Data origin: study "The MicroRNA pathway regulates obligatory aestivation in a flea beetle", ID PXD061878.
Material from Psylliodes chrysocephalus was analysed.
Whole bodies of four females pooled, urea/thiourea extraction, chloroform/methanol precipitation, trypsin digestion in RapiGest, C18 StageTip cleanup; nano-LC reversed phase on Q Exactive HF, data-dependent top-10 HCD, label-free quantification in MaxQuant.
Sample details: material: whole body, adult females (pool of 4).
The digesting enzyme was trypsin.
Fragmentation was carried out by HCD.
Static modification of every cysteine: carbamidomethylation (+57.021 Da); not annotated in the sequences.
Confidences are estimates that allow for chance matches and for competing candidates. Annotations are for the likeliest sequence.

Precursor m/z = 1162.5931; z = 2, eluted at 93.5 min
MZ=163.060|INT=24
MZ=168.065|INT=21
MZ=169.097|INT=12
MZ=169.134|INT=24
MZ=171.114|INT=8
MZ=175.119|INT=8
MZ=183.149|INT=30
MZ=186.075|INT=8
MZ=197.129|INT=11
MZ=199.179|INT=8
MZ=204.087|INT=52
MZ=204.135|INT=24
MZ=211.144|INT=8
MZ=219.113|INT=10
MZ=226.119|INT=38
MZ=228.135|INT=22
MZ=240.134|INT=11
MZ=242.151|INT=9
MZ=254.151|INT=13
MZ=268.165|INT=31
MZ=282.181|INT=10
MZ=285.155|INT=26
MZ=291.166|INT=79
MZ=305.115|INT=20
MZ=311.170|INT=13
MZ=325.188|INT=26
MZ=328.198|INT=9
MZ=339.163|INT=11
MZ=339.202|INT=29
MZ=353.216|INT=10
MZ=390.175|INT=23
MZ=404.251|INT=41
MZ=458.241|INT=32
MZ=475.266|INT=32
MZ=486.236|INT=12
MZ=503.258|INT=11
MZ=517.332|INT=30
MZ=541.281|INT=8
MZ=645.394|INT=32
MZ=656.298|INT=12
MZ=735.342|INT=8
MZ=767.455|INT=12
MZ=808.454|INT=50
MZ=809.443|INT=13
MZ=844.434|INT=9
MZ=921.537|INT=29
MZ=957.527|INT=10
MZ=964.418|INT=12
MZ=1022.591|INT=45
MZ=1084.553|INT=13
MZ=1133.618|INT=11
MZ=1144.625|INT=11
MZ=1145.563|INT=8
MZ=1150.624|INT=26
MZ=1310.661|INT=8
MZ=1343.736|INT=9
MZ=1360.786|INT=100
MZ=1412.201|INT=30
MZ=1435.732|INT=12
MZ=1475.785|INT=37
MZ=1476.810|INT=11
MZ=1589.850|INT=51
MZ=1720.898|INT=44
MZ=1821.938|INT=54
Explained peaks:
y2: 204.135
y3: 291.166
y4: 404.251
y5: 517.332
y6: 645.394
y7: 808.454
y8: 921.537
y9: 1022.591
y10: 1150.624
y12: 1360.786
y13: 1475.785
y14: 1589.850
y15: 1720.898
y16: 1821.938
b2: 219.113
b4: 390.175
b5: 503.258
b7: 735.342
b9: 964.418
y10-17: 1133.618
y12-17: 1343.736
b5-17: 486.236
a5: 475.266
GL internal: 171.114
PL-28 internal: 183.149
PL internal: 211.144
LQ internal: 242.151
NGL internal: 285.155
PLQ internal: 339.202
ID: FANGLTMNDPLQTLYQLLSGK (0.90)
Mods: none
Monoisotopic mass: 2323.1882 Da
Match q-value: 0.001
Precursor neutral mass: 2323.172 Da
Order not shown by the fragments: F1-A2, N3-G4, P10-L11, G20-K21